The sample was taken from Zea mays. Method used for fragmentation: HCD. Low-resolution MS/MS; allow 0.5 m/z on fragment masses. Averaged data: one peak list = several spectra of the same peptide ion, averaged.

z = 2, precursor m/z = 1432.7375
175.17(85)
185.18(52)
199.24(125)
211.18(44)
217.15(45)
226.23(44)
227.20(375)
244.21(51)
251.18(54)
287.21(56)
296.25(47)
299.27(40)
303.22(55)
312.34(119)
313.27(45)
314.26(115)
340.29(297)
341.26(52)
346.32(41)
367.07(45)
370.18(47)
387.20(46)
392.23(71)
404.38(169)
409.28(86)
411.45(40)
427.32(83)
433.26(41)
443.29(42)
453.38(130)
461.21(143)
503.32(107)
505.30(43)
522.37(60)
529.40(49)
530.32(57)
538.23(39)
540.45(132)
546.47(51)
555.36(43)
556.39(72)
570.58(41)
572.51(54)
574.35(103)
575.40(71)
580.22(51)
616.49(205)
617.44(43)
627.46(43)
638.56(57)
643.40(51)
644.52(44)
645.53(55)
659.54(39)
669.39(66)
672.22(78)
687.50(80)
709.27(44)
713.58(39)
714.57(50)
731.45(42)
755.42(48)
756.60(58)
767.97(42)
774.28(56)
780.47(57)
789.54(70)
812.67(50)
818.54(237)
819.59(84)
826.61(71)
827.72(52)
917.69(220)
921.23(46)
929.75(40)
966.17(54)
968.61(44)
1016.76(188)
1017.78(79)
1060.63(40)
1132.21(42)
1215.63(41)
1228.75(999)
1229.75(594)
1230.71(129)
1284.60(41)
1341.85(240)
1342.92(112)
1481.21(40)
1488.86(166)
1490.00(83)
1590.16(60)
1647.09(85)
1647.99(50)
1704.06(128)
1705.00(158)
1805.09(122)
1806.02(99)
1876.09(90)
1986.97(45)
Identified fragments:
175.17 y1
217.15 b2-H2O
303.22 y2
314.26 b3-H2O
387.20 y3-NH3
404.38 y3
433.26 a4
443.29 b4-H2O
461.21 b4
503.32 y4
546.47 a5
556.39 b5-H2O
574.35 b5
616.49 y5
617.44 y5 iso1
659.54 a6
669.39 b6-H2O
687.50 b6
713.58 y6-H2O
714.57 y6-NH3
731.45 y6
756.60 b7-H2O
818.54 y7
819.59 y7 iso1
917.69 y8
1016.76 y9
1017.78 y9 iso1
1060.63 b10
1228.75 y11
1229.75 y11 iso1
1341.85 y12
1342.92 y12 iso1
1488.86 y13
1490.00 y13 iso1
1647.09 y15
1647.99 y15 iso1
1704.06 y16
1705.00 y16 iso1
1805.09 y17
1806.02 y17 iso1
1876.09 y18
First choice: FSPEILSSQATGGTFLPDVVSDIVTQR
P(correct): 0.99
Calculated monoisotopic mass: 2863.4604 Da; Cleavages seen: 19 of 26